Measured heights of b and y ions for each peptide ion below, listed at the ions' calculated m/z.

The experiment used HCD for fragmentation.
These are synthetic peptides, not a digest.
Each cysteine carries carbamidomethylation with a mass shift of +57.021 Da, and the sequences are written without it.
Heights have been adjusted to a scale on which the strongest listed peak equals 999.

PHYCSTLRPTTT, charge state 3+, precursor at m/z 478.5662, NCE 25
789.446[112] <y7>
688.399[211] <y6>
657.817[999] <b11^2>
607.293[578] <b10^2>
575.315[112] <y5>
558.213[109] <b4>
508.243[306] <b8^2>
398.182[123] <b3>
235.119[563] <b2>
120.066[804] <y1>

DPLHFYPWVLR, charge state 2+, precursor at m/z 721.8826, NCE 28
1268.646[15] <b10>
1230.678[31] <y9>
1155.562[14] <b9>
1117.594[180] <y8>
1056.494[5] <b8>
980.535[526] <y7>
833.467[328] <y6>
773.362[87] <b6>
670.404[249] <y5>
664.369[999] <y10^2>
615.843[133] <y9^2>
610.298[144] <b5>
573.351[8] <y4>
559.301[760] <y8^2>
463.230[292] <b4>
387.271[5] <y3>
326.171[38] <b3>
288.203[28] <y2>
213.087[53] <b2>
175.119[56] <y1>

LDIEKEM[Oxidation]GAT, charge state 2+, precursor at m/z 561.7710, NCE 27
1009.451[522] <y9>
1003.477[320] <b9>
932.439[235] <b8>
894.424[872] <y8>
875.418[168] <b7>
781.340[758] <y7>
728.383[55] <b6>
652.297[370] <y6>
502.242[237] <b9^2>
471.245[208] <b4>
466.723[281] <b8^2>
447.715[400] <y8^2>
438.213[47] <b7^2>
342.202[237] <b3>
229.118[999] <b2>
191.103[36] <y2>
120.066[514] <y1>

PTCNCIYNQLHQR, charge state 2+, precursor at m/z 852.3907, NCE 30
1345.643[273] <y10>
1231.600[252] <y9>
1071.569[360] <y8>
958.485[999] <y7>
803.864[97] <y12^2>
795.422[565] <y6>
753.340[230] <y11^2>
681.379[229] <y5>
633.212[88] <b5>
553.320[260] <y4>
473.181[265] <b4>
440.236[656] <y3>
359.138[87] <b3>
303.178[357] <y2>
199.108[62] <b2>
175.119[335] <y1>

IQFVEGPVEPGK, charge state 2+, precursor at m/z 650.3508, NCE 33
1058.552[707] <y10>
911.483[229] <y9>
812.415[331] <y8>
683.372[441] <y7>
626.351[147] <y6>
430.230[112] <y4>
389.218[337] <b3>
301.187[874] <y3>
242.150[999] <b2>
204.134[117] <y2>
147.113[254] <y1>

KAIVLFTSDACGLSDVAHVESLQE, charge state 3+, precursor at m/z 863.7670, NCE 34
1263.640[211] <b12>
1213.570[84] <y11>
1126.537[115] <y10>
1101.049[164] <b21^2>
1057.533[177] <b20^2>
1046.588[236] <b10>
993.012[126] <b19^2>
975.551[298] <b9>
943.477[173] <b18^2>
912.442[85] <y8>
860.524[94] <b8>
841.405[103] <y7>
773.492[225] <b7>
672.444[460] <b6>
632.324[89] <b12^2>
525.376[656] <b5>
412.292[653] <b4>
313.223[340] <b3>
276.119[540] <y2>
200.139[89] <b2>
148.060[999] <y1>

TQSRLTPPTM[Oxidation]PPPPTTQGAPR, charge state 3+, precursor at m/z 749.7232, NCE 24
1463.731[2] <y14>
1366.678[3] <y13>
1265.631[2] <y12>
1226.620[3] <b11>
1129.567[280] <b10>
1118.595[222] <y11>
1021.543[92] <y10>
1009.528[9] <y19^2>
988.499[2] <b19^2>
982.532[37] <b9>
924.490[62] <y9>
831.419[2] <y16^2>
827.437[18] <y8>
780.896[96] <y15^2>
732.369[6] <y14^2>
730.384[2] <y7>
710.866[3] <b13^2>
687.378[129] <b6>
662.340[22] <b12^2>
633.319[36] <y12^2>
629.337[2] <y6>
613.814[41] <b11^2>
586.331[5] <b5>
565.287[143] <b10^2>
559.801[999] <y11^2>
528.289[2] <y5>
511.275[75] <y10^2>
491.769[28] <b9^2>
473.247[2] <b4>
462.749[74] <y9^2>
441.246[12] <b8^2>
414.222[4] <y8^2>
400.230[5] <y4>
392.719[15] <b7^2>
343.209[1] <y3>
272.172[5] <y2>
230.114[9] <b2>
175.119[2] <y1>

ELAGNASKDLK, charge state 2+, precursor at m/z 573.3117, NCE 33
1016.573[26] <y10>
999.511[44] <b10>
903.489[999] <y9>
886.427[261] <b9>
832.452[659] <y8>
775.431[203] <y7>
771.400[7] <b8>
661.388[330] <y6>
590.351[293] <y5>
508.790[98] <y10^2>
503.319[108] <y4>
485.235[15] <b5>
452.248[244] <y9^2>
416.730[101] <y8^2>
388.219[47] <y7^2>
375.224[141] <y3>
371.193[12] <b4>
331.198[12] <y6^2>
314.171[17] <b3>
260.197[723] <y2>
243.134[409] <b2>
147.113[356] <y1>

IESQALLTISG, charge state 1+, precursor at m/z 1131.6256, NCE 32
969.562[21] <b9>
856.477[56] <b8>
755.430[100] <b7>
642.346[522] <b6>
529.262[999] <b5>
458.225[136] <b4>
330.166[116] <b3>
276.155[27] <y3>
243.134[301] <b2>

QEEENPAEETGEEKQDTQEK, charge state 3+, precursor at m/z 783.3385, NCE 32
1550.682[46] <y13>
1421.639[68] <y12>
1292.596[99] <y11>
1191.549[157] <y10>
1134.527[41] <y9>
1110.475[35] <y19^2>
1045.953[115] <y18^2>
1005.485[98] <y8>
981.432[51] <y17^2>
916.911[165] <y16^2>
876.442[117] <y7>
859.889[999] <y15^2>
811.363[171] <y14^2>
775.844[190] <y13^2>
748.347[138] <y6>
711.323[115] <y12^2>
646.802[148] <y11^2>
630.237[38] <b5>
620.289[90] <y5>
596.278[41] <y10^2>
516.194[27] <b4>
505.262[193] <y4>
503.246[38] <y8^2>
438.725[30] <y7^2>
404.214[49] <y3>
387.151[49] <b3>
276.155[104] <y2>
258.108[125] <b2>
147.113[85] <y1>

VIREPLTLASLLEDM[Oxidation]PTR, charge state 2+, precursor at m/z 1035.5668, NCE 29
1697.914[73] <b15>
1572.830[113] <y14>
1550.879[999] <b14>
1435.852[118] <b13>
1193.725[67] <b11>
929.491[82] <y16^2>
635.282[161] <y5>
520.255[766] <y4>
498.303[229] <b4>
373.219[127] <y3>
369.261[160] <b3>
213.160[64] <b2>
175.119[138] <y1>

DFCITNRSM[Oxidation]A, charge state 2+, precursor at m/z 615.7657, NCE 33
968.429[221] <y8>
907.409[40] <b7>
808.398[410] <y7>
695.314[999] <y6>
637.265[11] <b5>
594.266[238] <y5>
571.242[6] <b9^2>
558.252[9] <y9^2>
536.217[15] <b4>
484.718[52] <y8^2>
480.223[77] <y4>
454.208[9] <b7^2>
423.133[502] <b3>
348.161[8] <y6^2>
324.122[57] <y3>
263.103[271] <b2>
237.090[69] <y2>

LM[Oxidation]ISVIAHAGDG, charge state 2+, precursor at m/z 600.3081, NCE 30
1086.525[49] <y11>
939.489[781] <y10>
881.491[17] <b8>
826.405[619] <y9>
739.373[191] <y8>
640.305[253] <y7>
560.311[23] <b5>
543.766[62] <y11^2>
527.221[233] <y6>
476.768[19] <b9^2>
470.248[17] <y10^2>
461.243[49] <b4>
456.184[318] <y5>
441.249[37] <b8^2>
374.211[186] <b3>
319.125[35] <y4>
261.127[999] <b2>
191.066[29] <y2>

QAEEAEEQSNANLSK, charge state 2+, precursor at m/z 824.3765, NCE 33
1519.687[73] <y14>
1448.650[314] <y13>
1319.607[383] <y12>
1190.565[722] <y11>
1187.481[18] <b11>
1119.528[819] <y10>
1116.444[20] <b10>
990.485[883] <y9>
915.369[50] <b8>
861.442[547] <y8>
787.310[77] <b7>
733.384[872] <y7>
658.268[80] <b6>
646.352[355] <y6>
532.309[373] <y5>
529.225[130] <b5>
461.272[511] <y4>
458.188[203] <b4>
431.225[22] <y8^2>
347.229[419] <y3>
329.146[567] <b3>
234.145[999] <y2>
200.103[638] <b2>
147.113[272] <y1>